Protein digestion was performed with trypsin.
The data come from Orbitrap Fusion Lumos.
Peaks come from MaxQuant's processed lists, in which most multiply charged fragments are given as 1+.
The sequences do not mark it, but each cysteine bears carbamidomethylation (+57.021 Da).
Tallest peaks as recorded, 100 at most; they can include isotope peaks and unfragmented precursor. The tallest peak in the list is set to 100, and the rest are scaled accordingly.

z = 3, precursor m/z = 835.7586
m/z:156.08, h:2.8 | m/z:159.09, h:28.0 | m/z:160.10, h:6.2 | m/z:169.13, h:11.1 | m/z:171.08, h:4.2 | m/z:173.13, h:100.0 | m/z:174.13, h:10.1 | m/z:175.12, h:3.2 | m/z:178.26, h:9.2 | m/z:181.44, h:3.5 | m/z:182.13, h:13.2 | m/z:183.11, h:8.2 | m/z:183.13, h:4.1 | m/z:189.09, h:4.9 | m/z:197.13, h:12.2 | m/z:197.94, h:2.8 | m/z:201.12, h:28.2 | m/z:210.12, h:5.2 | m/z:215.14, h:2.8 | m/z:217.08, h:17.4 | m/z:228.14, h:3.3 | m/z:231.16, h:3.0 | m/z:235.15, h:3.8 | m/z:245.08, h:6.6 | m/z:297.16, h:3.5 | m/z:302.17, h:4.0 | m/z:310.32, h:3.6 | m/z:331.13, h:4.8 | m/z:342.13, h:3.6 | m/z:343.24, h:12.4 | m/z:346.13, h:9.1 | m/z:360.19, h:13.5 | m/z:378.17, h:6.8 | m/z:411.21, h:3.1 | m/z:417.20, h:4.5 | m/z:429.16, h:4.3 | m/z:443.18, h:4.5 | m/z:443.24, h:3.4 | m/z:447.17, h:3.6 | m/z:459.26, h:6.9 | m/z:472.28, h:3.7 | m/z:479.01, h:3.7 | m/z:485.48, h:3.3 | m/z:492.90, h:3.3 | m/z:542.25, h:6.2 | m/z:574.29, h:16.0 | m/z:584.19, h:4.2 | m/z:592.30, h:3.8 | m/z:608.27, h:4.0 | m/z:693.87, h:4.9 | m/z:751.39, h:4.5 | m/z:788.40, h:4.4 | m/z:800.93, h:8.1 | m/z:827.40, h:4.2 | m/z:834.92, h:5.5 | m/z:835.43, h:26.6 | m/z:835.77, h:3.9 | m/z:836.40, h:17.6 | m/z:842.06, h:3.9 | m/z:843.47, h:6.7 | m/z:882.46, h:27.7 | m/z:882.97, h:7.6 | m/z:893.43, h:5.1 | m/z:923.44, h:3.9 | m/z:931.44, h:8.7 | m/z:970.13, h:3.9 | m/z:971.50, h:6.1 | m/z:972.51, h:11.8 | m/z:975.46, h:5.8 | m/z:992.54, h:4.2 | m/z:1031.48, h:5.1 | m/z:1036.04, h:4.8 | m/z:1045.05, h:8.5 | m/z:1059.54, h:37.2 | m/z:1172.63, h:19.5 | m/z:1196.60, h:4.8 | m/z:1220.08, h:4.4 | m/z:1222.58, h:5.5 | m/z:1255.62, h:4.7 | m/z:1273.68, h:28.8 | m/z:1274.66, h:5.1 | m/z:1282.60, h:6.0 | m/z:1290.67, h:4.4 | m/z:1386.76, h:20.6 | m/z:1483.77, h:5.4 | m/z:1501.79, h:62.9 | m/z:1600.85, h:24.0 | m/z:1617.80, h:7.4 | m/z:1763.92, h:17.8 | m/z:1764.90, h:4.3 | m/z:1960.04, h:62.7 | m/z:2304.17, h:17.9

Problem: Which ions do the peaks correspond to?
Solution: {"343.24": "y3", "472.28": "y4", "843.47": "y7", "972.51": "y8", "1059.54": "y9", "1172.63": "y10", "1273.68": "y11", "1386.76": "y12", "693.87": "y12(2+)", "1501.79": "y13", "751.39": "y13(2+)", "1600.85": "y14", "800.93": "y14(2+)", "1763.92": "y15", "882.46": "y15(2+)", "1960.04": "y17", "1045.05": "y18(2+)", "201.12": "b2", "302.17": "b3", "417.20": "b4", "1483.77": "y13-H2O", "1036.04": "y18-H2O(2+)", "183.11": "b2-H2O", "173.13": "a2", "169.13": "internal-PV-CO", "189.09": "internal-TD-CO", "197.13": "internal-PV", "215.14": "internal-LT", "217.08": "internal-TD", "245.08": "internal-DE", "331.13": "internal-SEN", "342.13": "internal-DEP", "346.13": "internal-TDE", "360.19": "internal-PVY", "378.17": "internal-YVD", "459.26": "internal-PVYV", "574.29": "internal-PVYVD", "174.13": "a2 isotope", "882.97": "y15(2+) isotope"}

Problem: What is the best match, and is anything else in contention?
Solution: TVTDEPVYVDLTLSENKEEPVK, probability 0.99

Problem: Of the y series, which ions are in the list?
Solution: y3, y4, y7, y8, y9, y10, y11, y12, y13, y14, y15, y17 and y18.